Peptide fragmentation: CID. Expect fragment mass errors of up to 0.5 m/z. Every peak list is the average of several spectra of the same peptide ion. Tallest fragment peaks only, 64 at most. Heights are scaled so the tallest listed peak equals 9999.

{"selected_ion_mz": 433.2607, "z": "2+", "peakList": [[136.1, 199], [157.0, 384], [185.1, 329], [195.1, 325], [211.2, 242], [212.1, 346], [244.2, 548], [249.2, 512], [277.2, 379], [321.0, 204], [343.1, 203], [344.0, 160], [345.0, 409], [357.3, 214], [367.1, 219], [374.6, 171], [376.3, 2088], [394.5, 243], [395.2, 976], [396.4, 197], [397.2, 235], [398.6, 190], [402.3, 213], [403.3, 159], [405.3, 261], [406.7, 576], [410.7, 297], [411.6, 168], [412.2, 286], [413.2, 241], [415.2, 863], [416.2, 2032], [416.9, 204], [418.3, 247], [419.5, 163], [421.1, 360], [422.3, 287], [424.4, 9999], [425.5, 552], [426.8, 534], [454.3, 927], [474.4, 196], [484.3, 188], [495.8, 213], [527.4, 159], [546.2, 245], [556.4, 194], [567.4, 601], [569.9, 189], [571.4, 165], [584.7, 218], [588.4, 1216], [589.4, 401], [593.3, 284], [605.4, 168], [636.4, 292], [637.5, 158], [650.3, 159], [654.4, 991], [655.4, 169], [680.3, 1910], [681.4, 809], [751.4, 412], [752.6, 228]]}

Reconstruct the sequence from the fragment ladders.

The precursor is at m/z 433.2607, its charge is 2+, and its neutral mass is 864.507 Da.

y series, read from the C-terminus, beginning at water plus a proton (19.018):
y2 244.2: +225.2 = possibly K/Q + P (order not shown)
y3 357.3: +113.1 = L/I
y4 454.3: +97.0 = P
y5 567.4: +113.1 = L/I
y6 654.4: +87.0 = S
y7 751.4: +97.0 = P
Remainder from the last y ion to MH+: 114.1 = N

b series, read from the N-terminus, beginning at a proton (1.007):
b2 212.1: +211.1 = possibly N + P (order not shown)
b4 412.2: +200.1 = possibly A + E, or C + P, or L/I + S, or T + V (order not shown)

Partial sequence: NPSLPL<gap 225.2>. Read L as L or I.

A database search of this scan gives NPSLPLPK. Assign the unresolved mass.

225.2: PK, 225.148 by calculation
The peptide's calculated mass is 864.507 Da.

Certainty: 0.99
Assignments: 244.2 y(2), 357.3 y(3), 454.3 y(4), 567.4 y(5), 654.4 y(6), 751.4 y(7), 376.3 y(7)²⁺, 212.1 b(2), 412.2 b(4), 636.4 y(6)-H2O, 195.1 b(2)-NH3, 395.2 b(4)-NH3, 424.4 precursor-H2O²⁺, 396.4 b(4)-NH3+i, 637.5 y(6)-H2O+i, 655.4 y(6)+i, 752.6 y(7)+i